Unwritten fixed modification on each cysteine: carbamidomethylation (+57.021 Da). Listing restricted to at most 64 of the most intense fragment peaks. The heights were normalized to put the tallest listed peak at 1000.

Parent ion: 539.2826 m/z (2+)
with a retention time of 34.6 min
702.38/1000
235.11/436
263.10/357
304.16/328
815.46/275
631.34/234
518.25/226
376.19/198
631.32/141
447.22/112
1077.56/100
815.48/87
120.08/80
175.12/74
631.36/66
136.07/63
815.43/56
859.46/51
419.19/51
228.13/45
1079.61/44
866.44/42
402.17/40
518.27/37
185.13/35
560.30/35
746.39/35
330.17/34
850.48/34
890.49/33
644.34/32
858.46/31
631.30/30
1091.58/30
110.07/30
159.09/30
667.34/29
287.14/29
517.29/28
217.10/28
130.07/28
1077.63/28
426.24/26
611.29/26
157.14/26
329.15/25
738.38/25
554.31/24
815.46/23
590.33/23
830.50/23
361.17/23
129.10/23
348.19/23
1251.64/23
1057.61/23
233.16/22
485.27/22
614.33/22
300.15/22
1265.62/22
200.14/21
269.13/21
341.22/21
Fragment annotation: 175.12 [y1] | 304.16 [y2] | 419.19 [y3] | 518.25 [y4] | 631.34 [y5] | 702.38 [y6] | 815.46 [y7] | 263.10 [b2] | 376.19 [b3] | 447.22 [b4] | 560.30 [b5] | 287.14 [y2-NH3] | 235.11 [a2] | 348.19 [a3] | 1077.56 [parent] | 157.14 [internal-IA-CO] | 185.13 [internal-IA] | 120.08 [immonium F]
Likeliest peptide: DFIAIVDER
Certainty: confident
Elemental formula: C48H76N12O16; Calculated mass: 1076.5502 Da; Precursor mass error: +0.4 ppm; Share of listed intensity explained: 69%; Bonds covered: 7 of 8; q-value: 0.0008; Stretches of unproven order: D1-F2

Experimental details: Taxonomy: Schistosoma haematobium. First in-depth proteomic characterisation of Schistosoma haematobium extracts that interact with the host: adult excretory/secretory products, adult tegument, egg excretory/secretory products and soluble egg antigens. Adult ES, tegument and egg ES were fractionated by OFFGEL electrophoresis into 24 fractions per replicate, while soluble egg antigen samples were digested in solution; numbers of replicates differ between extracts. The sample: strain: Egyptian strain. Peptides were generated by digestion with trypsin. Instrument of acquisition: TripleTOF 5600.